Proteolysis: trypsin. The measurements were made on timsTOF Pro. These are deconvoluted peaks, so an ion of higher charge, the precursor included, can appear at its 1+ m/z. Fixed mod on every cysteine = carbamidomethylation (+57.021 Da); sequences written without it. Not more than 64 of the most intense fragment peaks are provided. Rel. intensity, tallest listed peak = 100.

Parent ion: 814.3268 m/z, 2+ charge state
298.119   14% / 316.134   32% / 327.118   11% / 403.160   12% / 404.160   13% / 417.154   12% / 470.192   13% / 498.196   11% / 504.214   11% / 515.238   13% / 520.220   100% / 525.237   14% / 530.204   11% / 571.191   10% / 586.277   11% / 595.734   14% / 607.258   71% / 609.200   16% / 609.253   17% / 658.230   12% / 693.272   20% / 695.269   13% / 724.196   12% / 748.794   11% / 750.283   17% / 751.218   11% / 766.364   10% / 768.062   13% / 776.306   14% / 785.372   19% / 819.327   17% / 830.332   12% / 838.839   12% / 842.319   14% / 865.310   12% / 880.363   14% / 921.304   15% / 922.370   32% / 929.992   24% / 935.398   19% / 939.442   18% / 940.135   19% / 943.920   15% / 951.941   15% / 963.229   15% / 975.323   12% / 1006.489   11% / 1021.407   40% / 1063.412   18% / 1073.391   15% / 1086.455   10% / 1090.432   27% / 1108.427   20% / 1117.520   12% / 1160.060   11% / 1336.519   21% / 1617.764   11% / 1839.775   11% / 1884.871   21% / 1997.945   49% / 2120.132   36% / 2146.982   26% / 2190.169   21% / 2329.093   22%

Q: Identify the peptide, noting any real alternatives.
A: WDNNYGDGVSPMSW (99%)

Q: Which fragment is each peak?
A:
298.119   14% none / 316.134   32% SPM internal / 327.118   11% none / 403.160   12% none / 404.160   13% none / 417.154   12% none / 470.192   13% none / 498.196   11% none / 504.214   11% none / 515.238   13% none / 520.220   100% y4+ / 525.237   14% none / 530.204   11% b4+ / 571.191   10% none / 586.277   11% none / 595.734   14% none / 607.258   71% y5+ / 609.200   16% none / 609.253   17% none / 658.230   12% none / 693.272   20% b5+ / 695.269   13% none / 724.196   12% none / 748.794   11% none / 750.283   17% b6+ / 751.218   11% none / 766.364   10% none / 768.062   13% none / 776.306   14% none / 785.372   19% none / 819.327   17% none / 830.332   12% none / 838.839   12% none / 842.319   14% none / 865.310   12% b7+ / 880.363   14% none / 921.304   15% none / 922.370   32% none / 929.992   24% none / 935.398   19% y9+ / 939.442   18% none / 940.135   19% none / 943.920   15% none / 951.941   15% none / 963.229   15% none / 975.323   12% none / 1006.489   11% none / 1021.407   40% b9+ / 1063.412   18% none / 1073.391   15% none / 1086.455   10% none / 1090.432   27% b10-H2O+ / 1108.427   20% b10+ / 1117.520   12% none / 1160.060   11% none / 1336.519   21% b12+ / 1617.764   11% none / 1839.775   11% none / 1884.871   21% none / 1997.945   49% none / 2120.132   36% none / 2146.982   26% none / 2190.169   21% none / 2329.093   22% none